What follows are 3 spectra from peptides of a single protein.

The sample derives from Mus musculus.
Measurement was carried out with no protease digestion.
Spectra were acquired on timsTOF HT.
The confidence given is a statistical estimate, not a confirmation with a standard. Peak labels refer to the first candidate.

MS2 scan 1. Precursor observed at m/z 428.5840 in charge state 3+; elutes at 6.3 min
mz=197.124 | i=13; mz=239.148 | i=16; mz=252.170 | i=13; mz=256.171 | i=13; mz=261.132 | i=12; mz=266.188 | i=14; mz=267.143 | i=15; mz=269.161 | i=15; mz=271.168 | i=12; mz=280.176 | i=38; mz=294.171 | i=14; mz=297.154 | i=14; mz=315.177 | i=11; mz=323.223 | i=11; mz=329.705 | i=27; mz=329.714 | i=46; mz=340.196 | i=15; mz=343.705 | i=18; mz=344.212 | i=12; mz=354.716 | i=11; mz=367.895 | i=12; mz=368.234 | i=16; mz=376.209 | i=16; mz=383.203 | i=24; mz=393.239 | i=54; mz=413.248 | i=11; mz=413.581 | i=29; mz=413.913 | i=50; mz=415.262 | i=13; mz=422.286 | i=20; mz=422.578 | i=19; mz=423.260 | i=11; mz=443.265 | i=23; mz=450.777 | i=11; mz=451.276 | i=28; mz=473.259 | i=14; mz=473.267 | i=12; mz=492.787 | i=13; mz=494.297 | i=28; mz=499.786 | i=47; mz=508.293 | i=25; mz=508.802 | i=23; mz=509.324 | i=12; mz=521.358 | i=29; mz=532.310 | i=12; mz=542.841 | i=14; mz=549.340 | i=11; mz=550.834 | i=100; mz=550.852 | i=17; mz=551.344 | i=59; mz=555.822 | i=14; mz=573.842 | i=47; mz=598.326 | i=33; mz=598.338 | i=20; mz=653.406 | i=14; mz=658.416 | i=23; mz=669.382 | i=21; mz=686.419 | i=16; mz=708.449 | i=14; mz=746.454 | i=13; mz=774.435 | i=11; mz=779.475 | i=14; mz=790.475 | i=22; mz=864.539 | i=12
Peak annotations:
mz,ion
197.12,b3^2
269.16,y2
294.17,b5^2
340.20,y7-H2O^2
343.71,b6^2
376.21,b3-NH3
383.20,y4
393.24,b3
422.58,p-H2O^3
451.28,b8^2
473.26,b4-NH3
499.79,b10-NH3^2
508.29,b10^2
555.82,b11-H2O^2
573.84,y11^2
598.33,y6
658.42,a6
669.38,b6-NH3
686.42,b6
Rank 1: HVRPPVSKGGLH
Confidence in the match: 0.99

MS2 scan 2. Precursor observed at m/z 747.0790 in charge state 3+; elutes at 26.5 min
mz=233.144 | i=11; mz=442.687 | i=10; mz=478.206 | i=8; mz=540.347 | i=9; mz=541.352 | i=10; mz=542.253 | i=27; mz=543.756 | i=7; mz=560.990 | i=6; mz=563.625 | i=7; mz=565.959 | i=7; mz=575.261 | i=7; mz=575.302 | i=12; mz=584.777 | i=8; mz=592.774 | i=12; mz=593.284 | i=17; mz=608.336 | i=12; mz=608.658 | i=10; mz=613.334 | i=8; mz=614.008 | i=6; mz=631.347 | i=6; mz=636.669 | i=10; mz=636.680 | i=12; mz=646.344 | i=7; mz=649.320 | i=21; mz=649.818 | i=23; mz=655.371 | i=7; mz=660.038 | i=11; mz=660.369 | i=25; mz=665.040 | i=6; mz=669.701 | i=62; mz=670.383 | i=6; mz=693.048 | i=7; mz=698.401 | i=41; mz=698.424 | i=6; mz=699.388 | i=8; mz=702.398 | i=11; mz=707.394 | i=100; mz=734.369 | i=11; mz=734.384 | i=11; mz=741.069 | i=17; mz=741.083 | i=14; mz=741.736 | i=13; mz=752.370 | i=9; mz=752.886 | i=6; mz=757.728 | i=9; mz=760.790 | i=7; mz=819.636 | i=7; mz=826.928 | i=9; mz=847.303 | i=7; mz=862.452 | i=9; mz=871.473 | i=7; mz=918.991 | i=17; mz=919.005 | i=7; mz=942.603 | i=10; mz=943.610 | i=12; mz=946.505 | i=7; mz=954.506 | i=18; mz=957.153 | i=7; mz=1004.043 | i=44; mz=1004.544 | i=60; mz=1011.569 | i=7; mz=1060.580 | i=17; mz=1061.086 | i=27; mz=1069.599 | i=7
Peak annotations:
mz,ion
442.69,b7^2
478.21,b8^2
542.25,b9^2
592.77,b10^2
649.32,b11^2
649.82,b11^2 isotope
699.39,y20^3
734.37,b13^2
741.07,p-H2O^3
826.93,b15^2
862.45,b16^2
918.99,b17^2
942.60,y10
943.61,y10 isotope
954.51,b18^2
1004.04,b19^2
1004.54,b19^2 isotope
1060.58,b20^2
1061.09,b20^2 isotope
Rank 1: (ac)-THEEHHAAKTLGIGKAIAVLT
Confidence in the match: 0.99

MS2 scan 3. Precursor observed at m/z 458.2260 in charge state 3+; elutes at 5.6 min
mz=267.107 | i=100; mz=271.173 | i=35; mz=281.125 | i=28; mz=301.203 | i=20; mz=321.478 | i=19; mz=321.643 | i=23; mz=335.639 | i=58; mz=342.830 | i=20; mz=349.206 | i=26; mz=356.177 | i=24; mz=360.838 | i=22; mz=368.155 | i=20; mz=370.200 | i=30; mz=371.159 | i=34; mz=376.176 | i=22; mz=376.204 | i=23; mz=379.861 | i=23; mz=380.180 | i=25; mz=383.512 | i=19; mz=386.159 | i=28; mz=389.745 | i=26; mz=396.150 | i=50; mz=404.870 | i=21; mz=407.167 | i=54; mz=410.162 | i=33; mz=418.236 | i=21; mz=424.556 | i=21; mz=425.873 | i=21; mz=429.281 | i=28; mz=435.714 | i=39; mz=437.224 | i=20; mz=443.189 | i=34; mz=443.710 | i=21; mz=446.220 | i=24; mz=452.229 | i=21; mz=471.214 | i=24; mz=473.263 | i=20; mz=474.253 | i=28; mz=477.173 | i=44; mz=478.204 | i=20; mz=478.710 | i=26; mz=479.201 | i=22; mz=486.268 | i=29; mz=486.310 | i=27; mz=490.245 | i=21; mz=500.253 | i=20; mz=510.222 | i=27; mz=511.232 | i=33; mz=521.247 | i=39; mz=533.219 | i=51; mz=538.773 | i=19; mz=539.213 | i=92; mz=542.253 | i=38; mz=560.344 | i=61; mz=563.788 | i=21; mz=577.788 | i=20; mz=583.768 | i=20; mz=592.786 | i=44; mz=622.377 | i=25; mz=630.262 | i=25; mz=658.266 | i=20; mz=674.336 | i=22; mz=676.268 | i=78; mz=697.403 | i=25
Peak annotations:
mz,ion
281.13,b2
349.21,y7^2
396.15,HEE internal
407.17,b6^2
410.16,b3
452.23,p-H2O^3
478.20,b8^2
539.21,b4
542.25,b9^2
560.34,y6
583.77,b10-H2O^2
592.79,b10^2
658.27,b5-H2O
676.27,b5
697.40,y7
Rank 1: (ac)-THEEHHAAKTLG
Confidence in the match: 0.99

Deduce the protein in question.
ATP-dependent 6-phosphofructokinase, muscle type (Pfkm, P47857).

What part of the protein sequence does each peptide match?
THEEHHAAKTLG (2-13), THEEHHAAKTLGIGKAIAVLT (2-22), HVRPPVSKGGLH (390-401).

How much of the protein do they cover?
Coverage 4% (33/780 residues).